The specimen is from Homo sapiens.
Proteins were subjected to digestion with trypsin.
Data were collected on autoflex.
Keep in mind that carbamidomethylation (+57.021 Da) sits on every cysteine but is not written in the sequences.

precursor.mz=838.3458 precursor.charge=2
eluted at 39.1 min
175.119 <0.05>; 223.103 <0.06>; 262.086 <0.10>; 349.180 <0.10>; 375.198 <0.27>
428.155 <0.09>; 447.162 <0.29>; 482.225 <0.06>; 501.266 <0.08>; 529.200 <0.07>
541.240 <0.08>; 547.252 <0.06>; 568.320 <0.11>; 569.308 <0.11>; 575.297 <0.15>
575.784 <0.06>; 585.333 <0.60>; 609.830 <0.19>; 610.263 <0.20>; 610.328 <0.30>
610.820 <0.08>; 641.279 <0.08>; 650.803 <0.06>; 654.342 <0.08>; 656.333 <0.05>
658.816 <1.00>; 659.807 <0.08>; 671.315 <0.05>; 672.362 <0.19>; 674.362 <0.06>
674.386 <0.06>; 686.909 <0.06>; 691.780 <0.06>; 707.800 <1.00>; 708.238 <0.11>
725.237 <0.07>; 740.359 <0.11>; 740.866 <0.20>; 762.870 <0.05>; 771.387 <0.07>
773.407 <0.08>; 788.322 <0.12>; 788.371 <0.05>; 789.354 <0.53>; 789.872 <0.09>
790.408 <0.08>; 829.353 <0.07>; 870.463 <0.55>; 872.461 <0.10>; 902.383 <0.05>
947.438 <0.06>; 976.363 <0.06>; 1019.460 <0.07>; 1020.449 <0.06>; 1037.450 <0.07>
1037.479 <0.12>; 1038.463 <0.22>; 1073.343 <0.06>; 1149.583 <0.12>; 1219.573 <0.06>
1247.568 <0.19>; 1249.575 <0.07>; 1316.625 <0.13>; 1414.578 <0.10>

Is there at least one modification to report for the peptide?
Yes. Modification(s): phosphorylation on S4 and phosphorylation on S6.

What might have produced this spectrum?
TCPS[Phospho]LS[Phospho]PTSPLNNK
Reliability: near certain, 99%

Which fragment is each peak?
m/z 262.086: b2
m/z 375.198: y3
m/z 428.155: b4-H3PO4
m/z 541.240: b5-H3PO4
m/z 568.320: y5-NH3
m/z 575.784: y10++
m/z 585.333: y5
m/z 658.816: y12-H3PO4++
m/z 672.362: y6
m/z 707.800: y12++
m/z 708.238: b6-H3PO4
m/z 773.407: y7
m/z 789.354: precursor-H3PO4++
m/z 829.353: precursor-H2O++
m/z 870.463: y8
m/z 1019.460: y9-H2O
m/z 1020.449: y9-NH3
m/z 1037.479: y9
m/z 1073.343: b9-H2O
m/z 1219.573: y11-H3PO4
m/z 1316.625: y12-H3PO4
m/z 1414.578: y12